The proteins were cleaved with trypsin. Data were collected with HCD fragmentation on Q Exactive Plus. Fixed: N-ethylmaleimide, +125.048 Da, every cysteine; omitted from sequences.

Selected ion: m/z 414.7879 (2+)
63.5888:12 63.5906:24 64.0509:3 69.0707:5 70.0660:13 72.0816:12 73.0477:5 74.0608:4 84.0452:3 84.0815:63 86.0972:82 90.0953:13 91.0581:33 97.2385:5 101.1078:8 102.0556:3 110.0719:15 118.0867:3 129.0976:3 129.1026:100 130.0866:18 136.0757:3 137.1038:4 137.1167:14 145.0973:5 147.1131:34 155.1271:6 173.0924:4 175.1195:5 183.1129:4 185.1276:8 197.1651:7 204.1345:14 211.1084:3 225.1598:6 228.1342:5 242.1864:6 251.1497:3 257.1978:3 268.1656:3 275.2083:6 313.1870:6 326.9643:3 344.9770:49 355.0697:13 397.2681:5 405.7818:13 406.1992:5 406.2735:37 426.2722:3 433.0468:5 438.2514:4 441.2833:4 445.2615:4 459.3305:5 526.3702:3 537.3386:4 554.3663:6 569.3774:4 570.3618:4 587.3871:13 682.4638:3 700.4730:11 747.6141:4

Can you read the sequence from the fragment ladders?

The 2+ precursor ion, m/z 414.7879, has neutral mass 827.561 Da.

y ions, from the C-terminus, starting at water plus a proton (19.018):
y1 147.1131: +128.0953 = K
y2 275.2083: +128.0952 = K
y4 459.3305: +184.1222 = a gap that may be A + L/I (this step gives no order)
y5 587.3871: +128.0566 = Q
y6 700.4730: +113.0859 = L/I
The gap from the last y ion to the whole peptide (MH+) is 128.10, which corresponds to K

The b series is read from the N-terminus and starts from a proton (1.007):
b2 242.1864: +241.1791 = a gap that may be K + L/I (this step gives no order)
b4 441.2833: +199.0969 = a gap that may be A + Q (this step gives no order)
b5 554.3663: +113.0830 = L/I
b6 682.4638: +128.0975 = K
Beyond the last b ion, up to the whole peptide (MH+, less water): 128.09 = K

From b 441.2833, y 459.3305 and the neutral mass: 71.04 = A

Record: peptide KIQALKK, matched; mass 827.559 Da, calculated. The masses do not tell L from I, so that choice is not read from the ladders.

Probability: 99%
Peak assignments: 147.1131: y1, 275.2083: y2, 459.3305: y4, 587.3871: y5, 700.4730: y6, 242.1864: b2, 441.2833: b4, 554.3663: b5, 682.4638: b6, 129.1026: y1-18, 130.0866: y1-17, 257.1978: y2-18, 570.3618: y5-17, 225.1598: b2-17, 537.3386: b5-17, 101.1078: a1, 526.3702: a5, 405.7818: prec-18^2+, 406.2735: prec-17^2+, 313.1870: int. IQA, 426.2722: int. IQAL, 84.0452: imm Q-17, 84.0815: imm K-17, 86.0972: imm L/I